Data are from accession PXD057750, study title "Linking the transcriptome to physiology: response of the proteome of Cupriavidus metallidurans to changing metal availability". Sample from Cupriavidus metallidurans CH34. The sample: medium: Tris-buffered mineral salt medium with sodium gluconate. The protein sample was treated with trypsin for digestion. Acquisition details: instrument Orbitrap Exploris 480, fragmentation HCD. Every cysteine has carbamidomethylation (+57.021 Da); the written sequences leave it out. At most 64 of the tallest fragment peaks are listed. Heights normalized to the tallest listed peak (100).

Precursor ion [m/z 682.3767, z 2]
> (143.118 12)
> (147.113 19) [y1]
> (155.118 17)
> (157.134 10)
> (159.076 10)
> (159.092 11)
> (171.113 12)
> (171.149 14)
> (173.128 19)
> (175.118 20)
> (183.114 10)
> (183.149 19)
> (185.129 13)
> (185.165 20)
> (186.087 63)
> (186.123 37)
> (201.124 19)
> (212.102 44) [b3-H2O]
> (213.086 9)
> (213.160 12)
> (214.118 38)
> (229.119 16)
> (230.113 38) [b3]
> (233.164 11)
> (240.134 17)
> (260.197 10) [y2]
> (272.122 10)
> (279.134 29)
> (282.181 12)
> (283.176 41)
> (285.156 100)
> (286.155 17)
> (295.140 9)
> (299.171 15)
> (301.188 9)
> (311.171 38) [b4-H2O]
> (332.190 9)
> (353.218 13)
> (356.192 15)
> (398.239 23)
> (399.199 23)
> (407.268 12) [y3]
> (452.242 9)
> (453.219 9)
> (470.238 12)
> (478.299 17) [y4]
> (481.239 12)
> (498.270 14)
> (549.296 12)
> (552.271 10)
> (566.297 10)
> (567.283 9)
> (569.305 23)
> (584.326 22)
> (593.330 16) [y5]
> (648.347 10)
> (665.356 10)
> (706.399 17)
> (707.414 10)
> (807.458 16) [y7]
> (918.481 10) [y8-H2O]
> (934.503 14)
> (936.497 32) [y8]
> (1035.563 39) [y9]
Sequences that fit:
- AGTVVETIDAFLK, 0.99
Chemical formula: C62H102N14O20; Calculated mass: 1362.7395 Da; Precursor mass error: -0.5 ppm; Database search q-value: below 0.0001; Source protein: Serine protease (Rmet_0847, Q1LQ43); Location: 265-277; Protein's organism: Cupriavidus metallidurans; Measured neutral mass: 1362.739 Da; Order not fixed by the main ion series: A1-T3, T7-I8